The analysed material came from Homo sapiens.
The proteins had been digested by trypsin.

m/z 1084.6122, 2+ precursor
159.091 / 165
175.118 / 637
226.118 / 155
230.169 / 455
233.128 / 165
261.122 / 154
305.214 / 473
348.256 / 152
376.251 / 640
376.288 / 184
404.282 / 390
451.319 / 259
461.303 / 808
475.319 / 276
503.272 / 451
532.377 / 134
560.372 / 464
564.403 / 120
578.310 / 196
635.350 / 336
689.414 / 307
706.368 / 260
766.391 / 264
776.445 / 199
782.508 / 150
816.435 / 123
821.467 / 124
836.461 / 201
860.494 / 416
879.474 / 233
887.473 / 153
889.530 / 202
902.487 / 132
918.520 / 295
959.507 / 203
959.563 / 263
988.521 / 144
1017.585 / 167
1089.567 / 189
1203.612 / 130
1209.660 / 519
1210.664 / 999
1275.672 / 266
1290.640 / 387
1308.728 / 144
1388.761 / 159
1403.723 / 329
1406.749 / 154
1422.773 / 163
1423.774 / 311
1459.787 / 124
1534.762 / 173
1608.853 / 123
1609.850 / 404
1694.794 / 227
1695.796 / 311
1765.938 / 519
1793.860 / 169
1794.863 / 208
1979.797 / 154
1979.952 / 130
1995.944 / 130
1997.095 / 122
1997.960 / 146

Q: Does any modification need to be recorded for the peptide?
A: Yes. Reportable: a TMTpro tag on the N-terminus.

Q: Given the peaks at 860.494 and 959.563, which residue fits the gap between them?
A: Gap 99.069: valine (V), residue mass 99.068.

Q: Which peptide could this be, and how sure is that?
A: [TMTpro]-VGVWNVPYISQAYVIR (prob. 0.99)

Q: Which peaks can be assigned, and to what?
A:
m/z 159.09: Imm-W
m/z 175.12: y1
m/z 305.21: whole tag
m/z 376.29: a1
m/z 404.28: b1
m/z 461.30: b2
m/z 532.38: a3
m/z 560.37: b3
m/z 836.46: y7
m/z 860.49: b5
m/z 959.56: b6
m/z 1209.66: y10
m/z 1308.73: y11
m/z 1422.77: y12
m/z 1608.85: y13
Probably mixed in: [TMTpro]-AVC[Carbamidomethyl]MLSNTTAIAEAWAR (2+, m/z 1085.06): b2 475.32, y4 503.27, b3 635.35, b4 766.39, y7 816.44, b5 879.47, y8 887.47, y9 988.52, y10 1089.57, y11 1203.61, y12 1290.64, y13 1403.72, y14 1534.76, y15 1694.79, y16 1793.86